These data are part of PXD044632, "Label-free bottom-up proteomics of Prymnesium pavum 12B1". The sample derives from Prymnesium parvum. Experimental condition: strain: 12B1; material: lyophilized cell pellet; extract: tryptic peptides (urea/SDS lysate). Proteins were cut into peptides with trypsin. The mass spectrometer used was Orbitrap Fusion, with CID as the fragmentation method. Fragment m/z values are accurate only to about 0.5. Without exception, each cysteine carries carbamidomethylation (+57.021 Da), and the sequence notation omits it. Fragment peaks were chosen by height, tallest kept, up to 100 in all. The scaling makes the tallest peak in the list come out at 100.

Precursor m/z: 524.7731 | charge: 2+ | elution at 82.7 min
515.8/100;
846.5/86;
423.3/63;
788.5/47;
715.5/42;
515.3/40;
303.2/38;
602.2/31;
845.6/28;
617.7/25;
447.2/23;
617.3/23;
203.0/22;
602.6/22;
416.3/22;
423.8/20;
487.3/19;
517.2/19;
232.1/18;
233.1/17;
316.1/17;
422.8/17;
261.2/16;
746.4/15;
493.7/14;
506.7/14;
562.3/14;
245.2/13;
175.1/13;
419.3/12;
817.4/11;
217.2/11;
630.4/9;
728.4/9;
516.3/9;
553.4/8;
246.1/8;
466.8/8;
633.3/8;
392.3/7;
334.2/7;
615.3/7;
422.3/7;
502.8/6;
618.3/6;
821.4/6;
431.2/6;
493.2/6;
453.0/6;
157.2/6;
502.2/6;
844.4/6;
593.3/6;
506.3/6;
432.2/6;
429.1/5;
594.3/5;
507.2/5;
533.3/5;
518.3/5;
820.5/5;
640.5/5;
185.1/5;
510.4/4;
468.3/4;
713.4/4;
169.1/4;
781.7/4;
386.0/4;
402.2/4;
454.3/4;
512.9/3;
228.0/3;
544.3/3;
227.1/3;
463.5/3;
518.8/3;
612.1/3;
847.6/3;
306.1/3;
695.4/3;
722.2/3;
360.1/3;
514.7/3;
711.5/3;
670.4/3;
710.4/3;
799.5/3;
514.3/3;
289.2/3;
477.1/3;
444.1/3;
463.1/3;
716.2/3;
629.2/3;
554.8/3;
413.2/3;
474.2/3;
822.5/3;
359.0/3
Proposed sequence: TTMLDALAGR, secure, 99%
Modified residues: none | Precursor error: -6.3 ppm | Intensity explained: 47% | Bond coverage: 7 of 9 | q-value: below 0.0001 | Protein: ABC transporter domain-containing protein (AB1Y20_010953, A0AB34ITA8) | Protein positions: 58-67 | Taxon: Prymnesium parvum | Order not fixed by the main ion series: G9-R10
Peak identities: y2 at 232.1 | y3 at 303.2 | y4 at 416.3 | y5 at 487.3 | y6 at 602.2 | y7 at 715.5 | y8 at 846.5 | y8 2+ at 423.8 | b2 at 203.0 | b3 at 334.2 | b4 at 447.2 | b5 at 562.3 | b6 at 633.3 | b7 at 746.4 | b8 at 817.4 | y1-H2O at 157.2 | b2-H2O at 185.1 | b3-H2O at 316.1 | b4-H2O at 429.1 | b5-H2O at 544.3 | b6-H2O at 615.3 | b7-H2O at 728.4 | b8-H2O at 799.5 | a3 at 306.1 | a4 at 419.3 | y1 or a2 at 175.1 | prec-H2O 2+ at 515.8 | y8 iso1 at 847.6